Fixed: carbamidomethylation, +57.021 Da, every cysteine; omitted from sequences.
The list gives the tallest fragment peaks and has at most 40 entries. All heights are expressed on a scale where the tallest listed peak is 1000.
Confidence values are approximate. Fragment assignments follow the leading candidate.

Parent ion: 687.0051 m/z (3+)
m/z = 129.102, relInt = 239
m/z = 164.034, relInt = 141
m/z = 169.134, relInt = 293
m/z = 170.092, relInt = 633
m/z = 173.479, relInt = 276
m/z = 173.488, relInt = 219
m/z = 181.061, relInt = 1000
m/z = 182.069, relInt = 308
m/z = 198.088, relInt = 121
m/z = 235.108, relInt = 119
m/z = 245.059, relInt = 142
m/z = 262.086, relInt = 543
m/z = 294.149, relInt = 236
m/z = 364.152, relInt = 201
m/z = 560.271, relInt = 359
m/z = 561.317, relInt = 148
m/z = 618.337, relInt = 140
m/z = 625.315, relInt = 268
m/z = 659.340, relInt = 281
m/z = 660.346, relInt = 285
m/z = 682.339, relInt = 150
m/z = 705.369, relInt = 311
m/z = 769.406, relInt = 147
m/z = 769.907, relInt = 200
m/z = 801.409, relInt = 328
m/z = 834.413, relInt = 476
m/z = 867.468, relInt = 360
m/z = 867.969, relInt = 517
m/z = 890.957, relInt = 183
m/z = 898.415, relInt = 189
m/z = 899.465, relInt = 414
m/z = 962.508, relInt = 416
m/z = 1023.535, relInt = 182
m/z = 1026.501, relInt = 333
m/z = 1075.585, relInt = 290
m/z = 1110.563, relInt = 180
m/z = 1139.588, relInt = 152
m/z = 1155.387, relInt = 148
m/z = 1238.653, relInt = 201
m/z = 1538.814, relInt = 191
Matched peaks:
ion	m/z
y2 +M[Oxidation]K	294.15
y5 +PPH	625.32
y6 +G	682.34
y8 +ES	898.42
y9 +K	1026.50
y10 +I	1139.59
y11 +V	1238.65
y14++ +SFE	801.41
y16++ +PV	899.47
b2 +NM[Oxidation]	262.09
y1-H2O	129.10
y5-CH4SO	561.32
y6-CH4SO	618.34
y7-CH4SO	705.37
y8-CH4SO	834.41
y9-CH4SO	962.51
y14-CH4SO++	769.41
y16-CH4SO++	867.47
y16-NH3++	890.96
b2-CH4SO	198.09
b2-NH3	245.06
internal SFE	364.15
internal PVSFE	560.27
internal PVSFEV	659.34
y14-CH4SO++ M+1	769.91
y16-CH4SO++ M+1	867.97
Peptide: NM[Oxidation]PVSFEVIKESGPPHM[Oxidation]K
Reliability: high, 99%
Chemical formula: C90H143N23O28S2; Precursor mass error: +1.0 ppm; Matched intensity: 62%; Backbone bonds with an ion: 9 of 17; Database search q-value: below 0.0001; Protein's organism: Homo sapiens; Neutral mass: 2057.993 Da

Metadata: The sample derives from Homo sapiens. Sample conditions: strain: HEK293 (PKR suppressed); material: cells; time: 48 h after transfection; extract: GFP-Trap pull-down, tryptic digest. Proteolysis was carried out with trypsin. Recorded on Orbitrap Fusion.